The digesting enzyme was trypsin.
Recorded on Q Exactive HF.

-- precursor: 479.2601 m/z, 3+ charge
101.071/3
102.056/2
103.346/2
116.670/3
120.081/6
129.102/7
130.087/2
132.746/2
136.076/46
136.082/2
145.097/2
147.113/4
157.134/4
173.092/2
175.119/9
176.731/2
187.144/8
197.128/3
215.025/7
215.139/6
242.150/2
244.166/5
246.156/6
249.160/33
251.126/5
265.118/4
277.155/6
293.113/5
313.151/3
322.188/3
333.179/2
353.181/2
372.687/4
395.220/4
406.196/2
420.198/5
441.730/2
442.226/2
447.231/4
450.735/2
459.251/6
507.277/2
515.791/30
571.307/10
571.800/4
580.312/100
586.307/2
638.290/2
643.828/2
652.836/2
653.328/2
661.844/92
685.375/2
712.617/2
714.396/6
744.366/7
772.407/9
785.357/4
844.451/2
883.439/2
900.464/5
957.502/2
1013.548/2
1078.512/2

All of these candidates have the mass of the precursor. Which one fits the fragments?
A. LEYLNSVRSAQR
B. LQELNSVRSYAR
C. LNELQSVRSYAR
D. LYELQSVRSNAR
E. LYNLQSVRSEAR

D, i.e. LYELQSVRSNAR. b and y ions matched to peaks: 5 for A, 4 for B, 3 for C, 10 for D and 5 for E.

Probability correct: 99%
Peaks accounted for:
m/z 175.119: y1 +R
m/z 246.156: y2 +A
m/z 447.231: y4 +SN
m/z 395.220: y7^2 +SVR
m/z 459.251: y8^2 +Q
m/z 515.791: y9^2 +L
m/z 580.312: y10^2 +E
m/z 661.844: y11^2 +Y
m/z 277.155: b2 +LY
m/z 406.196: b3 +E
m/z 586.307: y5-17
m/z 685.375: y6-17
m/z 772.407: y7-17
m/z 900.464: y8-17
m/z 450.735: y8-17^2
m/z 1013.548: y9-17
m/z 507.277: y9-17^2
m/z 571.307: y10-18^2
m/z 571.800: y10-17^2
m/z 652.836: y11-18^2
m/z 653.328: y11-17^2
m/z 249.160: a2
m/z 242.150: internal LQ
m/z 265.118: internal YE-28
m/z 293.113: internal YE
m/z 101.071: imm Q
m/z 102.056: imm E
m/z 136.076: imm Y